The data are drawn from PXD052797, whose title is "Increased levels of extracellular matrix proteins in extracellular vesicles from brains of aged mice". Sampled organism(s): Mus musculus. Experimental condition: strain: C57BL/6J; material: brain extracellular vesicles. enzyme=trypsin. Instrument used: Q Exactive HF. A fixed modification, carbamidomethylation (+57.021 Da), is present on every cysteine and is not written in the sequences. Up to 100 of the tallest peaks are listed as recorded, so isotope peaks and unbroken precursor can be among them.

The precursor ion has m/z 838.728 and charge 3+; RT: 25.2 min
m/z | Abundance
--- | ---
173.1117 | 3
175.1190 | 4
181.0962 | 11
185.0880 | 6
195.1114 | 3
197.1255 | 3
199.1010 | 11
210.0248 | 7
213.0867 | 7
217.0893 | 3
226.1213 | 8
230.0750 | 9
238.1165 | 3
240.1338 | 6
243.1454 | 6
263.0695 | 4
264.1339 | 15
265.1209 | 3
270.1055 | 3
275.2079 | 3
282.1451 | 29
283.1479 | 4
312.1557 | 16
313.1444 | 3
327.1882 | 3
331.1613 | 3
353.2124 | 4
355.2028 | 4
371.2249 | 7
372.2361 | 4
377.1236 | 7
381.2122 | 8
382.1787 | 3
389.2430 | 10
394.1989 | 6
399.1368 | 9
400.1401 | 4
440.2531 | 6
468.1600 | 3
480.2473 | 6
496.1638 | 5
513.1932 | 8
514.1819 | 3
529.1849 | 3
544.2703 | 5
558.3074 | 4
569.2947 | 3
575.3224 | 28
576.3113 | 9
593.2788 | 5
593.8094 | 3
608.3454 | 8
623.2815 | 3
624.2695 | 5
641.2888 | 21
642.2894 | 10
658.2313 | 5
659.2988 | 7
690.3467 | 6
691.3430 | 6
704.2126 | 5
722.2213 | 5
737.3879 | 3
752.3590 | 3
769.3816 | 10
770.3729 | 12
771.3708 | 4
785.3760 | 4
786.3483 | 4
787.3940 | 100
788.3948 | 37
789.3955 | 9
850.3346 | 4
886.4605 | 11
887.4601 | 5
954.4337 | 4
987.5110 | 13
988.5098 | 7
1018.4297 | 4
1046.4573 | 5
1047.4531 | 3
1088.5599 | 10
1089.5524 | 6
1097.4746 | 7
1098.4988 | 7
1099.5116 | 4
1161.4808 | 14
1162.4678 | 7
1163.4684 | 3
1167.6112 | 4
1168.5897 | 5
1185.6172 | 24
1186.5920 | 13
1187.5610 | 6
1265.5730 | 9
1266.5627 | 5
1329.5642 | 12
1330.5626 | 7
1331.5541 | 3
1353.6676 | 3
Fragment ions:
| m/z | ion |
|---|---|
| 213.0867 | int(DP) |
| 230.0750 | b3 |
| 243.1454 | int(NK) |
| 263.0695 | int(DM[Oxidation]) |
| 275.2079 | y2 |
| 312.1557 | int(PVD) |
| 389.2430 | y3 |
| 394.1989 | y7++ |
| 440.2531 | int(KPVD) |
| 480.2473 | int(PVDPA) |
| 513.1932 | int(PDGEN) |
| 575.3224 | y5 |
| 641.2888 | int(PDGENK) |
| 642.2894 | int(PDGENK) isotope |
| 658.2313 | b7-CH4SO |
| 690.3467 | y6 |
| 704.2126 | b7-H2O |
| 722.2213 | b7 |
| 769.3816 | y7-H2O |
| 770.3729 | y7-NH3 |
| 771.3708 | y7-NH3 isotope |
| 787.3940 | y7 |
| 788.3948 | y7 isotope |
| 789.3955 | y7 2nd isotope |
| 850.3346 | b8 |
| 886.4605 | y8 |
| 887.4601 | y8 isotope |
| 987.5110 | y9 |
| 988.5098 | y9 isotope |
| 1046.4573 | b10 |
| 1047.4531 | b10 isotope |
| 1088.5599 | y10 |
| 1097.4746 | b11-CH4SO |
| 1161.4808 | b11 |
| 1167.6112 | y11-H2O |
| 1168.5897 | y11-NH3 |
| 1185.6172 | y11 |
| 1265.5730 | b13-CH4SO |
| 1329.5642 | b13 |
| 1330.5626 | b13 isotope |
Best match: GGDM[Oxidation]SEEKPVDPAPTTVPDGENKK (99%)
Modifications: oxidation on M4 | Formula: C104H168N28O42S | Matched intensity: 59% | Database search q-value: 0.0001 | Protein match: Thioredoxin-related transmembrane protein 2 (Tmx2, Q9D710) | Observed mass: 2513.162 Da | Residues the ladder does not order: G1-D3, M4-E7, P9-V10, P12-A13, G20-E21